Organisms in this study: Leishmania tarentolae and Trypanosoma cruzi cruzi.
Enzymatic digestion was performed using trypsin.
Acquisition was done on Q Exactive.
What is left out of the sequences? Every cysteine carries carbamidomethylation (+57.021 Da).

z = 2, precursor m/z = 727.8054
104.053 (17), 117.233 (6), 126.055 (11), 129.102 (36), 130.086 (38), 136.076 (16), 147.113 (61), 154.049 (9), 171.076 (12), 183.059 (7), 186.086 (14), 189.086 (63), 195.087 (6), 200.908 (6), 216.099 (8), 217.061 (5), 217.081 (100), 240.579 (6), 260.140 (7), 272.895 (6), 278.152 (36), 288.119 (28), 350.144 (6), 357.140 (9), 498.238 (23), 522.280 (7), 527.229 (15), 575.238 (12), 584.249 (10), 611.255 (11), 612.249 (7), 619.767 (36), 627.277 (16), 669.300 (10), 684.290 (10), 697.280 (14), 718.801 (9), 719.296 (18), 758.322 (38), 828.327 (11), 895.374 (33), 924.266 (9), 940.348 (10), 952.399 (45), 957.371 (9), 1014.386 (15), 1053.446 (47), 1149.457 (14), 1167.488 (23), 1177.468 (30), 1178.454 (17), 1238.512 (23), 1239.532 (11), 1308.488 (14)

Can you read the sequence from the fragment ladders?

A neutral mass of 1453.596 Da follows from the precursor at m/z 727.8054 with charge 2+.

y ions in order from the C-terminus, measured from water plus a proton (19.018):
y1 147.113: +128.095 = K
y2 278.152: +131.039 = M
y4 498.238: +220.086 = tentatively G + Y, order unknown
y5 627.277: +129.039 = E
y6 758.322: +131.045 = M
y7 895.374: +137.052 = H
y8 952.399: +57.025 = G
y9 1053.446: +101.047 = T
y10 1167.488: +114.042 = N
y11 1238.512: +71.024 = A
The gap from the last y ion to the whole peptide (MH+) is 216.09, which corresponds to tentatively D + T, or E + S, order unknown

b ladder (N-terminus first), start = proton (1.007):
b2 217.081: +216.074 = tentatively D + T, or E + S, order unknown
b3 288.119: +71.038 = A
b? 697.280: +409.161 = an unread stretch
b? 828.327: +131.047 = M
b? 957.371: +129.044 = E
b? 1014.386: +57.015 = G
b? 1177.468: +163.082 = Y
Spacing between the final b ion and MH+ minus water: 259.12 = tentatively K + M, order unknown

What the steps support is [gap 216.074]ANTGHMEGYMK; they leave the rest open.

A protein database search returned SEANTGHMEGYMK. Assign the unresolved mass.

216.074 Da is SE, whose residues add up to 216.075.
The whole peptide comes to 1453.597 Da, against 1453.596 measured.

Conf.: confident, 99%
Fragment annotation: 147.113 [y1]; 278.152 [y2]; 498.238 [y4]; 627.277 [y5]; 758.322 [y6]; 895.374 [y7]; 952.399 [y8]; 1053.446 [y9]; 527.229 [y9^2]; 1167.488 [y10]; 584.249 [y10^2]; 1238.512 [y11]; 619.767 [y11^2]; 684.290 [y12^2]; 217.081 [b2]; 288.119 [b3]; 697.280 [b7]; 828.327 [b8]; 957.371 [b9]; 1014.386 [b10]; 1177.468 [b11]; 1308.488 [b12]; 129.102 [y1-H2O]; 130.086 [y1-NH3]; 260.140 [y2-H2O]; 575.238 [y10-H2O^2]; 611.255 [y11-NH3^2]; 940.348 [b9-NH3]; 189.086 [a2]; 1149.457 [a11]; 718.801 [parent-H2O^2]; 719.296 [parent-NH3^2]; 186.086 [internal AN]; 195.087 [internal GH]; 216.099 [internal NT]; 104.053 [imm. M]; 136.076 [imm. Y]